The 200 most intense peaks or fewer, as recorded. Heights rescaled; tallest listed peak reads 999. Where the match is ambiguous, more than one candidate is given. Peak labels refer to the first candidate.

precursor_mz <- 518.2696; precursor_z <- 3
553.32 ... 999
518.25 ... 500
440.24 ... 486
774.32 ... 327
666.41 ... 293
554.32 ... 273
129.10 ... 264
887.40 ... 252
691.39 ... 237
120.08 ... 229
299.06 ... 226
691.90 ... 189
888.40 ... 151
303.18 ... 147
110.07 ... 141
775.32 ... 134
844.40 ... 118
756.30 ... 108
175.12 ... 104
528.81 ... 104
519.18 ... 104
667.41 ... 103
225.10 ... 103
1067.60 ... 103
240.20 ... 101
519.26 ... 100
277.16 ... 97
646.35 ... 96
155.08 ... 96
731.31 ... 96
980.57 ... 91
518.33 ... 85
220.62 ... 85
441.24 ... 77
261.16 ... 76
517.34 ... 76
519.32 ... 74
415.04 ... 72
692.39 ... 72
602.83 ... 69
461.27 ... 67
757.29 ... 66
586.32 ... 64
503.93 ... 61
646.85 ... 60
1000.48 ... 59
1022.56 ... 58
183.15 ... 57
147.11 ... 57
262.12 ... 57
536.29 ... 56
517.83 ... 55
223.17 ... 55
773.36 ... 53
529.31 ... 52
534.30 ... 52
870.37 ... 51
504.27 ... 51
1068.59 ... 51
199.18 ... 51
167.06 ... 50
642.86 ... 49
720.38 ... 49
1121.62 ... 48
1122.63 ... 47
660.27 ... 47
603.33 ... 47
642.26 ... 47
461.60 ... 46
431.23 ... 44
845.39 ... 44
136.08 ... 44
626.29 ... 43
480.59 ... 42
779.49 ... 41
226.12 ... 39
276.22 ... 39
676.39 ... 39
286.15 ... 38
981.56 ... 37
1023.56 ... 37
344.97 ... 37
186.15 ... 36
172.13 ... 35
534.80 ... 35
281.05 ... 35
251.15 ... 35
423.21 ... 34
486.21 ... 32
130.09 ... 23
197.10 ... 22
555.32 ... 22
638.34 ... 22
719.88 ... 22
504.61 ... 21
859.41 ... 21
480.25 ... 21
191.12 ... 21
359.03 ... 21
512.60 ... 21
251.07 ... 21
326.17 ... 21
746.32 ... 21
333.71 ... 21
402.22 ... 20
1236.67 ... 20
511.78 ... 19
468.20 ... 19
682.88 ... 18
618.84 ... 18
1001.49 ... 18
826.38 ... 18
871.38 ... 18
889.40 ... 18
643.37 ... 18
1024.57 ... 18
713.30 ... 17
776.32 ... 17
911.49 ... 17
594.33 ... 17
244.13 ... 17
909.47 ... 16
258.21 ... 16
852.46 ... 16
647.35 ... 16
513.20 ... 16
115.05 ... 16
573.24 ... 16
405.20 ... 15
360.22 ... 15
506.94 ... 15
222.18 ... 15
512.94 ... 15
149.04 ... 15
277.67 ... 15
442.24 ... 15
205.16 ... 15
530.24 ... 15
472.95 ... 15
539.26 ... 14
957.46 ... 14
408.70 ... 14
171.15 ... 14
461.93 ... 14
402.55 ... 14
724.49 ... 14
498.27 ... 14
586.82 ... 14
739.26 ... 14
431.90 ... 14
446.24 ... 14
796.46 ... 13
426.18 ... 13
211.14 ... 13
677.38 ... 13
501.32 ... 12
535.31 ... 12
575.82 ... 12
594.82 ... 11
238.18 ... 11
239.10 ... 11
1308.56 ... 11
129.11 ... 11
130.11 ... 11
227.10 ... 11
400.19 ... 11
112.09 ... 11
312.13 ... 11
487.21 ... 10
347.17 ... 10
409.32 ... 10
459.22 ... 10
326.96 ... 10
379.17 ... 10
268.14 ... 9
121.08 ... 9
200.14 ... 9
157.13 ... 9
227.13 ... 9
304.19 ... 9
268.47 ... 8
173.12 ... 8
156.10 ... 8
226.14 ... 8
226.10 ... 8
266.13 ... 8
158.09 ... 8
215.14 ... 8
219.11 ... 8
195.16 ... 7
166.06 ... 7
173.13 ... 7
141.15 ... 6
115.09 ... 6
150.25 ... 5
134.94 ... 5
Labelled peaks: y1 175.12, y2 303.18, y3 440.24, y3++ 220.62, y4 553.32, y4++ 277.16, y5 666.41, y5++ 333.71, y6 779.49, y8 980.57, y9 1067.60, y9++ 534.30, y10++ 602.83, y10+++ 402.22, y11++ 646.35, y11+++ 431.23, y12++ 719.88, b1 115.05, b2 262.12, b4 486.21, b5 573.24, b6 660.27, b7 774.32, b8 887.40, b9 1000.48, y1-NH3 158.09, y2-NH3 286.15, y3-NH3 423.21, y4-H2O 535.31, y4-NH3 536.29, y10-NH3++ 594.33, b4-H2O 468.20, b6-H2O 642.26, b7-H2O 756.30, b7-NH3 757.29, b8-NH3 870.37, a7 746.32, a8 859.41, p-NH3+++ 512.60, int SH-CO 197.10, int SH 225.10, int LH 251.15, int HQ 266.13, imm. H 110.07, imm. R-NH3 112.09, imm. F 120.08, imm. R 129.11, imm. F iso1 121.08, int SH iso1 226.10, y4++ iso1 277.67, y3 iso1 441.24, y3 iso2 442.24, b4 iso1 487.21, p-NH3+++ iso1 512.94, y9++ iso1 534.80, y4 iso1 554.32, y4 iso2 555.32, y10-NH3++ iso1 594.82, y11++ iso1 646.85, y11++ iso2 647.35, y5 iso1 667.41, b7 iso1 775.32, b7 iso2 776.32, b8 iso1 888.40, b8 iso2 889.40, b9 iso1 1001.49, y9 iso1 1068.59
ID: (carb)-AFSHSSNLILHQR, probability 99%
Elemental formula: C67H105N23O20
Calculated mass: 1551.7906 Da
Backbone bonds with an ion: 12 of 12
Protein match: Zinc finger protein with KRAB and SCAN domains 1 (ZKSCAN1, P17029)
Residues: 441-453
Organism: Homo sapiens

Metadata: Sample from Homo sapiens. The sample: strain: U2OS; treatment: untreated; time: 0 h; extract: His10-SUMO-2 conjugate purification (denaturing). Peptides were generated by digestion with trypsin. Spectra were acquired by HCD fragmentation.